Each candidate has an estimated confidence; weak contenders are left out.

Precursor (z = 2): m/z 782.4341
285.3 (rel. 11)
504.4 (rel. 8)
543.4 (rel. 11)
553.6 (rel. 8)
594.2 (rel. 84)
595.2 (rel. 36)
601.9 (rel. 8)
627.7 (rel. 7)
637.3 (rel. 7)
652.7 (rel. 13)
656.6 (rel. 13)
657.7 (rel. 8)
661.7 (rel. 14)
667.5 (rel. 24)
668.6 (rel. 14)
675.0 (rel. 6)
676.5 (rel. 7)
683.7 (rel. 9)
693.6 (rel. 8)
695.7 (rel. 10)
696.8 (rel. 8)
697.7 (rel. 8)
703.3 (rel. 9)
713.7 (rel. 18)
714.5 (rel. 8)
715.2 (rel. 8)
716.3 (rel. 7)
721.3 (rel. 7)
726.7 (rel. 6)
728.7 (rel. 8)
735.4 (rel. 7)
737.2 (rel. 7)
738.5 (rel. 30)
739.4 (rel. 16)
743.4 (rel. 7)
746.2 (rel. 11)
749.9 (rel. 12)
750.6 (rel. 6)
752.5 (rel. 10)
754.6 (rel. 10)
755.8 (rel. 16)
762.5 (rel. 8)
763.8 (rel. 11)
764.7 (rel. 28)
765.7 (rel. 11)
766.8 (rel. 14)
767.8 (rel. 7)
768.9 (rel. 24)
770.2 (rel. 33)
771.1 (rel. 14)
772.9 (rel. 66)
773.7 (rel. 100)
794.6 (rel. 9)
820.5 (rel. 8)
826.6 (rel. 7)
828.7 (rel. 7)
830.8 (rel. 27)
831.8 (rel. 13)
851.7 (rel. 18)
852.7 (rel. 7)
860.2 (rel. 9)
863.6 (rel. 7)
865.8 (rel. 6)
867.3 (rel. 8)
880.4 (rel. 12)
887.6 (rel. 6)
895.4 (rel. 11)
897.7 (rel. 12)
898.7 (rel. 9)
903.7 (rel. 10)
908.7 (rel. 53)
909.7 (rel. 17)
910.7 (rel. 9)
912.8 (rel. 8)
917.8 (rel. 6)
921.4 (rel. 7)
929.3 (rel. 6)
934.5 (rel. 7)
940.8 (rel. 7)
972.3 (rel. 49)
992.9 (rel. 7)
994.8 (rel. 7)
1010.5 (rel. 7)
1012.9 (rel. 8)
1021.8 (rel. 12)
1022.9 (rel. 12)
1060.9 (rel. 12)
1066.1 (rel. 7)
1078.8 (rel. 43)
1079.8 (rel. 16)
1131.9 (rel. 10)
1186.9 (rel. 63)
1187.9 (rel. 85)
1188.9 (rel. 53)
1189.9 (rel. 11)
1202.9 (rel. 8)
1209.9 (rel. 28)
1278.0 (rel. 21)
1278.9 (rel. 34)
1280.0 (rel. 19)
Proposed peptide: IGAIMGLGLAYAGTQK, 0.99
Mods: none
Molecular formula: C70H118N18O20S
Calculated monoisotopic mass: 1562.8490 Da
Error: +2.9 ppm
Matched intensity: 29%
Neutral mass: 1562.854 Da
Assignments:
y5 504.4
y6 667.5
y7 738.5
y8 851.7
y9 908.7
y10 1021.8
y11 1078.8
y12 1209.9
y14^2+ 697.7
b6 543.4
b7 656.6
b8 713.7
b9 826.6
b10 897.7
b11 1060.9
b12 1131.9
b8-H2O 695.7
precursor-H2O^2+ 773.7
y7 13C 739.4
y8 13C 852.7
b10 13C 898.7
y9 13C 909.7
y11 13C 1079.8

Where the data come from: The sample under study is from Selaginella moellendorffii. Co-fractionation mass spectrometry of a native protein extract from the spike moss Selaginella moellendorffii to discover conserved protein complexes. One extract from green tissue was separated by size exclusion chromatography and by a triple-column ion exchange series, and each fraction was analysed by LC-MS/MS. Protease for the digest: trypsin. Instrument for these spectra: Orbitrap Fusion Lumos. MS2 resolution: low (0.5 m/z tolerance).